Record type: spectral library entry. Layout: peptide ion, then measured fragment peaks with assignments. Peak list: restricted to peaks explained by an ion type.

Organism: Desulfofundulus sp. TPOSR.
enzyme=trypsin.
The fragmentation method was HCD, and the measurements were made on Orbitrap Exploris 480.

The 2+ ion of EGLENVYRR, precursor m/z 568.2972
m/z 102.055 intensidad 9 <a1>
m/z 112.088 intensidad 7 <imm R-NH3>
m/z 136.076 intensidad 2 <imm Y>
m/z 143.119 intensidad 4 <internal-GL-CO>
m/z 169.062 intensidad 3 <b2-H2O>
m/z 171.113 intensidad 3 <internal-GL>
m/z 175.120 intensidad 31 <y1>
m/z 187.072 intensidad 13 <b2>
m/z 215.139 intensidad 3 <internal-LE-CO>
m/z 243.135 intensidad 4 <internal-LE>
m/z 244.093 intensidad 3 <internal-EN>
m/z 282.146 intensidad 4 <b3-H2O>
m/z 300.156 intensidad 5 <b3>
m/z 314.194 intensidad 5 <y2-NH3>
m/z 345.689 intensidad 2 <y5-NH3^2+>
m/z 354.202 intensidad 25 <y5^2+>
m/z 411.189 intensidad 2 <b4-H2O>
m/z 429.197 intensidad 2 <b4>
m/z 466.748 intensidad 2 <y7-NH3^2+>
m/z 475.264 intensidad 6 <y7^2+>
m/z 477.258 intensidad 20 <y3-NH3>
m/z 494.285 intensidad 5 <y3>
m/z 495.261 intensidad 2 <y8-NH3^2+>
m/z 503.777 intensidad 54 <y8^2+>
m/z 525.238 intensidad 2 <b5-H2O>
m/z 526.216 intensidad 3 <b5-NH3>
m/z 533.285 intensidad 2 <internal-NVYR>
m/z 559.294 intensidad 100 <p-H2O^2+>
m/z 576.329 intensidad 11 <y4-NH3>
m/z 624.298 intensidad 3 <b6-H2O>
m/z 642.318 intensidad 3 <b6>
m/z 690.372 intensidad 20 <y5-NH3>
m/z 707.392 intensidad 5 <y5>
m/z 819.413 intensidad 17 <y6-NH3>
m/z 836.434 intensidad 3 <y6>
m/z 932.493 intensidad 4 <y7-NH3>
m/z 961.475 intensidad 13 <b8>
m/z 989.508 intensidad 4 <y8-NH3>
Chance of being right: 99%

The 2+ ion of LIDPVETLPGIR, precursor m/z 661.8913
m/z 169.135 intensidad 16 <internal-PV-CO>
m/z 175.120 intensidad 6 <y1>
m/z 197.130 intensidad 14 <internal-PV>
m/z 199.182 intensidad 56 <a2>
m/z 201.126 intensidad 4 <internal-ID-CO>
m/z 213.087 intensidad 7 <internal-DP>
m/z 227.176 intensidad 21 <b2>
m/z 229.118 intensidad 5 <internal-ID>
m/z 312.158 intensidad 10 <internal-DPV>
m/z 326.174 intensidad 12 <internal-IDP>
m/z 342.206 intensidad 20 <b3>
m/z 425.253 intensidad 5 <y4-NH3>
m/z 441.201 intensidad 12 <internal-DPVE>
m/z 442.277 intensidad 45 <y4>
m/z 482.286 intensidad 5 <y9-H2O^2+>
m/z 491.291 intensidad 51 <y9^2+>
m/z 548.804 intensidad 11 <y10^2+>
m/z 555.367 intensidad 13 <y5>
m/z 656.413 intensidad 35 <y6>
m/z 785.456 intensidad 72 <y7>
m/z 884.531 intensidad 26 <y8>
m/z 981.577 intensidad 100 <y9>
m/z 1096.605 intensidad 71 <y10>
Chance of being right: 99%

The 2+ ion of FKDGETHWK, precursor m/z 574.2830
m/z 101.108 intensidad 1 <imm K>
m/z 110.072 intensidad 3 <imm H>
m/z 120.081 intensidad 16 <imm F>
m/z 129.103 intensidad 100 <y1-H2O>
m/z 130.087 intensidad 3 <y1-NH3>
m/z 147.113 intensidad 7 <y1>
m/z 159.092 intensidad 7 <imm W>
m/z 244.129 intensidad 1 <internal-KD>
m/z 259.145 intensidad 4 <b2-NH3>
m/z 276.173 intensidad 11 <b2>
m/z 315.182 intensidad 1 <y2-H2O>
m/z 316.166 intensidad 2 <y2-NH3>
m/z 324.145 intensidad 1 <internal-HW>
m/z 333.194 intensidad 12 <y2>
m/z 391.199 intensidad 5 <b3>
m/z 408.187 intensidad 1 <b7^2+>
m/z 425.182 intensidad 3 <internal-GETH>
m/z 470.254 intensidad 6 <y3>
m/z 491.742 intensidad 3 <y8-H2O^2+>
m/z 492.237 intensidad 6 <y8-NH3^2+>
m/z 500.748 intensidad 26 <y8^2+>
m/z 565.279 intensidad 5 <p-H2O^2+>
m/z 571.301 intensidad 8 <y4>
m/z 700.344 intensidad 2 <y5>
m/z 757.365 intensidad 18 <y6>
m/z 787.372 intensidad 3 <a7>
m/z 797.361 intensidad 2 <b7-H2O>
m/z 798.346 intensidad 1 <b7-NH3>
m/z 815.372 intensidad 9 <b7>
m/z 854.382 intensidad 7 <y7-H2O>
m/z 872.394 intensidad 76 <y7>
m/z 983.438 intensidad 1 <b8-H2O>
m/z 1000.486 intensidad 6 <y8>
Chance of being right: 99%

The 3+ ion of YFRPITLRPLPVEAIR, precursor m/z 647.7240
m/z 102.056 intensidad 6 <imm E>
m/z 112.087 intensidad 11 <imm R-NH3>
m/z 120.081 intensidad 10 <imm F>
m/z 136.076 intensidad 31 <imm Y>
m/z 157.109 intensidad 4 <y1-H2O>
m/z 158.093 intensidad 6 <y1-NH3>
m/z 175.120 intensidad 51 <y1>
m/z 183.150 intensidad 8 <internal-PI-CO>
m/z 211.145 intensidad 4 <internal-PI>
m/z 271.176 intensidad 7 <y2-NH3>
m/z 283.145 intensidad 22 <a2>
m/z 311.138 intensidad 7 <b2>
m/z 342.708 intensidad 8 <y6^2+>
m/z 359.242 intensidad 22 <y3>
m/z 450.216 intensidad 5 <b3-NH3>
m/z 467.243 intensidad 24 <b3>
m/z 488.289 intensidad 4 <y4>
m/z 515.795 intensidad 9 <b8-NH3^2+>
m/z 524.311 intensidad 72 <b8^2+>
m/z 544.343 intensidad 5 <y14^3+>
m/z 564.325 intensidad 9 <b9-NH3^2+>
m/z 582.371 intensidad 4 <y10^2+>
m/z 593.371 intensidad 5 <y15^3+>
m/z 629.375 intensidad 13 <b10^2+>
m/z 632.896 intensidad 6 <y11^2+>
m/z 641.722 intensidad 13 <p-H2O^3+>
m/z 642.050 intensidad 29 <p-NH3^3+>
m/z 677.375 intensidad 5 <b5>
m/z 684.407 intensidad 52 <y6>
m/z 727.442 intensidad 14 <b12^2+>
m/z 737.961 intensidad 100 <y13^2+>
m/z 791.963 intensidad 50 <b13^2+>
m/z 807.501 intensidad 27 <y14-NH3^2+>
m/z 827.483 intensidad 40 <b14^2+>
m/z 881.039 intensidad 18 <y15-NH3^2+>
m/z 884.026 intensidad 32 <b15^2+>
m/z 891.522 intensidad 7 <b7>
m/z 894.544 intensidad 77 <y8>
m/z 1030.588 intensidad 16 <b8-NH3>
m/z 1240.731 intensidad 5 <b10-NH3>
Chance of being right: 99%

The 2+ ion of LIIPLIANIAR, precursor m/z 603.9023
m/z 175.120 intensidad 4 <y1>
m/z 183.150 intensidad 16 <internal-IP-CO>
m/z 199.181 intensidad 31 <a2>
m/z 211.145 intensidad 17 <internal-IP>
m/z 227.176 intensidad 46 <b2>
m/z 324.229 intensidad 8 <internal-IIP>
m/z 340.262 intensidad 2 <b3>
m/z 434.275 intensidad 32 <y8^2+>
m/z 490.818 intensidad 4 <y9^2+>
m/z 544.322 intensidad 17 <y5>
m/z 657.408 intensidad 25 <y6>
m/z 770.493 intensidad 13 <y7>
m/z 867.545 intensidad 100 <y8>
m/z 980.627 intensidad 12 <y9>
Chance of being right: 99%